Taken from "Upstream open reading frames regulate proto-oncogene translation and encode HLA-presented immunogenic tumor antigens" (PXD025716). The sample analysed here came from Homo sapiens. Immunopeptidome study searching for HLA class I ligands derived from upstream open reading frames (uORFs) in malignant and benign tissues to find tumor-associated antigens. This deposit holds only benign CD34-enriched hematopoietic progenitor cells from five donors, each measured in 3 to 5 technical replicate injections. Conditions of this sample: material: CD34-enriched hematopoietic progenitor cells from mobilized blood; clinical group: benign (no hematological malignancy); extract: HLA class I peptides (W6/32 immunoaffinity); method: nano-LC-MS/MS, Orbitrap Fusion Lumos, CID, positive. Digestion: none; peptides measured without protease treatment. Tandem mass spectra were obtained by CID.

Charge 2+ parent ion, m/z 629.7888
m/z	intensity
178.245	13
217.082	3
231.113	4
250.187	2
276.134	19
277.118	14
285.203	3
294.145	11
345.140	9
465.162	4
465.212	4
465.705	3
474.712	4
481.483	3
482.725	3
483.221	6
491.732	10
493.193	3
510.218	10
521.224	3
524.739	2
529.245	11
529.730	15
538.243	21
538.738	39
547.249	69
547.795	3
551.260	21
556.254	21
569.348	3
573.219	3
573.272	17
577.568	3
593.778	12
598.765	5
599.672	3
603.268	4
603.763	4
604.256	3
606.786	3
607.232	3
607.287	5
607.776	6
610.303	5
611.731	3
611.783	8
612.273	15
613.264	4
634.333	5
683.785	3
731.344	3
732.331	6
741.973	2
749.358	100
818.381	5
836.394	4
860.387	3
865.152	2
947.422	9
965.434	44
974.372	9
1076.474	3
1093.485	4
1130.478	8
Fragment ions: 217.082 [SE internal] | 276.134 [y2-H2O] | 277.118 [y2-NH3] | 285.203 [b2] | 294.145 [y2] | 345.140 [SEQ internal] | 465.162 [YGED internal] | 474.712 [b8-NH3++] | 483.221 [b8++] | 493.193 [y4-NH3] | 510.218 [y4] | 538.243 [b9-H2O++] | 538.738 [b9-NH3++] | 547.249 [b9++] | 607.232 [y5-H2O] | 634.333 [b5] | 731.344 [b6-H2O] | 732.331 [b6-NH3] | 749.358 [b6] | 818.381 [b7-H2O] | 836.394 [b7] | 947.422 [b8-H2O] | 965.434 [b8] | 974.372 [y8] | 1076.474 [b9-NH3] | 1093.485 [b9] | 1130.478 [y9]
Plausible peptides:
1. KRYGEDSEQF, firm
Bonds covered: 7 of 9
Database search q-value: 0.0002
From protein: Renin receptor (ATP6AP2, O75787)
Neutral mass: 1257.563 Da